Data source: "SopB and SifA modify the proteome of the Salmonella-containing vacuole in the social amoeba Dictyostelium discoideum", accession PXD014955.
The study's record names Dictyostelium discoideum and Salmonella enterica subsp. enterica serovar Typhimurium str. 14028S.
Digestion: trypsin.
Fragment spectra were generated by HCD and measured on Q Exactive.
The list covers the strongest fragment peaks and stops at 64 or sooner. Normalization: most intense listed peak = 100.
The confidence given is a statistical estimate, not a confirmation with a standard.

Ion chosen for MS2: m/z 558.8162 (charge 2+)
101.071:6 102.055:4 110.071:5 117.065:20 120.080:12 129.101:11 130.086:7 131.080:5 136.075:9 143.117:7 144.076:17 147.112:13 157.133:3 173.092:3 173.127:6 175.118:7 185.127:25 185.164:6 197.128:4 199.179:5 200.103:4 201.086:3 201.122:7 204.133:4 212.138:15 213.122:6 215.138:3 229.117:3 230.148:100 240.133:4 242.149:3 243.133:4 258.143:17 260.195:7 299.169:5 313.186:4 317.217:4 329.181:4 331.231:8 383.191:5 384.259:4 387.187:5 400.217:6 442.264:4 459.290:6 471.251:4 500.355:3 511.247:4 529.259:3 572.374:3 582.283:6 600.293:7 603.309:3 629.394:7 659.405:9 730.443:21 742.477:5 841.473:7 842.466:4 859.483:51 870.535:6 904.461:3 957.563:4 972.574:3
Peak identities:
- 147.112: y_1
- 260.195: y_2
- 331.231: y_3
- 459.290: y_4
- 572.374: y_5
- 659.405: y_6
- 730.443: y_7
- 859.483: y_8
- 972.574: y_9
- 258.143: b_2
- 387.187: b_3
- 129.101: y_1-H2O
- 130.086: y_1-NH3
- 442.264: y_4-NH3
- 841.473: y_8-H2O
- 240.133: b_2-H2O
- 117.065: a_1
- 230.148: a_2
- 157.133: int. AI-CO
- 173.092: int. EA-CO
- 173.127: int. SL-CO
- 185.127: int. AI
- 200.103: int. QA
- 201.086: int. EA
- 201.122: int. SL
- 215.138: int. IE-CO
- 242.149: int. LQ
- 243.133: int. IE
- 313.186: int. LQA
- 329.181: int. SLQ
- 400.217: int. ASLQ
- 101.071: Q immonium
- 102.055: E immonium
Candidate peptides:
1) (cam)-SIEASLQAIK | more likely than not, 70%
Precursor neutral mass: 1115.618 Da